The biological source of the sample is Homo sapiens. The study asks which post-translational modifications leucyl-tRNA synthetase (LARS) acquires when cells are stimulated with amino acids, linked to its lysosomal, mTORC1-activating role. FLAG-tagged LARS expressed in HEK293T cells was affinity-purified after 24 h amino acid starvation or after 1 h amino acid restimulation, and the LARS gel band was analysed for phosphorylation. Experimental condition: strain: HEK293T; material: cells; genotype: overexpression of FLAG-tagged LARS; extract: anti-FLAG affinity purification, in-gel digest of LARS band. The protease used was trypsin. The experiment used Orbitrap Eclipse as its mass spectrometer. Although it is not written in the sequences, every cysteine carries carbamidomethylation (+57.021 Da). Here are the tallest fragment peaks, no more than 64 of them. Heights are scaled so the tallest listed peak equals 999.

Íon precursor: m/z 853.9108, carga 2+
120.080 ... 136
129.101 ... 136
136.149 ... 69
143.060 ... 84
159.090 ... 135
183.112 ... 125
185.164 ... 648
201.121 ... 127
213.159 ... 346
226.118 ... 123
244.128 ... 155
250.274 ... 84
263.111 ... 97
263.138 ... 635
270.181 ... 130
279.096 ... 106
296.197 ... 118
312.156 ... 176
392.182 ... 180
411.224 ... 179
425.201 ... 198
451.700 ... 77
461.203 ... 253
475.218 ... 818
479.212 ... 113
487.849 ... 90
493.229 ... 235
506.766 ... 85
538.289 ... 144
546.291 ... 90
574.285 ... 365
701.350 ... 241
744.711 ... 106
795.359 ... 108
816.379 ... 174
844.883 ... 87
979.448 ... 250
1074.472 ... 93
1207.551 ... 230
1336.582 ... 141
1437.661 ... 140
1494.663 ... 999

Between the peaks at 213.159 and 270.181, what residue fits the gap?
The gap comes to 57.022. The residue that fits is glycine (G), residue mass 57.021.

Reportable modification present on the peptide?
No, there is none to report.

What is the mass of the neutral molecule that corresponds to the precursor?
1705.807 Da, i.e. (m/z − 1.00728) × 2.

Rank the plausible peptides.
{"VLGTEDLYDYIDKY": "99%"}

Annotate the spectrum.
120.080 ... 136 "n/a"
129.101 ... 136 "n/a"
136.149 ... 69 "n/a"
143.060 ... 84 "n/a"
159.090 ... 135 "n/a"
183.112 ... 125 "n/a"
185.164 ... 648 "a2"
201.121 ... 127 "n/a"
213.159 ... 346 "b2"
226.118 ... 123 "n/a"
244.128 ... 155 "internal DK"
250.274 ... 84 "n/a"
263.111 ... 97 "n/a"
263.138 ... 635 "n/a"
270.181 ... 130 "b3"
279.096 ... 106 "internal YD"
296.197 ... 118 "n/a"
312.156 ... 176 "n/a"
392.182 ... 180 "internal DLY"
411.224 ... 179 "n/a"
425.201 ... 198 "y3"
451.700 ... 77 "n/a"
461.203 ... 253 "n/a"
475.218 ... 818 "n/a"
479.212 ... 113 "n/a"
487.849 ... 90 "n/a"
493.229 ... 235 "n/a"
506.766 ... 85 "n/a"
538.289 ... 144 "y4"
546.291 ... 90 "n/a"
574.285 ... 365 "n/a"
701.350 ... 241 "y5"
744.711 ... 106 "n/a"
795.359 ... 108 "y13-H2O++"
816.379 ... 174 "y6"
844.883 ... 87 "n/a"
979.448 ... 250 "y7"
1074.472 ... 93 "n/a"
1207.551 ... 230 "y9"
1336.582 ... 141 "y10"
1437.661 ... 140 "y11"
1494.663 ... 999 "y12"

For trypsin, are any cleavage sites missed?
Missed cleavages: 1; C-terminal to K13.

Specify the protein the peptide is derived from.
Casein kinase II subunit alpha (CSNK2A1, P68400), residues 248 to 261.

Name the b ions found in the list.
b2 and b3.